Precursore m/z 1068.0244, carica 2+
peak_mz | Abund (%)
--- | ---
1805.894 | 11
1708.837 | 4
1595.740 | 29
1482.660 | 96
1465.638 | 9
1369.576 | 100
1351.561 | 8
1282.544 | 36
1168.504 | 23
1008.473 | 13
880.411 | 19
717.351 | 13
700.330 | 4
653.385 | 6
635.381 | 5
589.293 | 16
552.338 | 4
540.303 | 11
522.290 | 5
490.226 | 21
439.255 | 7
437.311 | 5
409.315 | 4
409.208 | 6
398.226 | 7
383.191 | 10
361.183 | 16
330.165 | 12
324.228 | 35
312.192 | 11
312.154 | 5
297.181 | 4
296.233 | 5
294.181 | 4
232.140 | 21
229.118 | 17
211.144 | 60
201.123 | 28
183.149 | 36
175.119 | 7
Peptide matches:
1. DLTPLILSNC(cam)QYQVEEGR (99%)
PTMs: carbamidomethylation on C10; Molecular formula: C91H147N25O32S; Calculated mass: 2134.0365 Da; Error: -1.0 ppm; Explained intensity: 94%; Backbone bonds with an ion: 16 of 17; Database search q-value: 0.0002
Fragment assignments: 175.119 is y1 | 183.149 is internal-PL-CO | 201.123 is a2 | 211.144 is internal-PL | 229.118 is b2 | 232.140 is y2 | 294.181 is internal-LTP-H2O | 312.154 is b3-H2O | 312.192 is internal-LTP | 324.228 is internal-PLI | 330.165 is b3 | 361.183 is y3 | 409.208 is b4-H2O | 437.311 is internal-PLIL | 490.226 is y4 | 522.290 is b5-H2O | 540.303 is b5 | 589.293 is y5 | 635.381 is b6-H2O | 653.385 is b6 | 700.330 is y6-NH3 | 717.351 is y6 | 880.411 is y7 | 1008.473 is y8 | 1168.504 is y9 | 1282.544 is y10 | 1351.561 is y11-H2O | 1369.576 is y11 | 1465.638 is y12-NH3 | 1482.660 is y12 | 1595.740 is y13 | 1708.837 is y14 | 1805.894 is y15

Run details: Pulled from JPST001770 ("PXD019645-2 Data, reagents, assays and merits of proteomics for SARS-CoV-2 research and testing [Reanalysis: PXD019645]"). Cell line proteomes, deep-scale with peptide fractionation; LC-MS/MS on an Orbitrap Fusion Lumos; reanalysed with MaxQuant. Digestion protease: trypsin. Spectrometer: Orbitrap Fusion Lumos.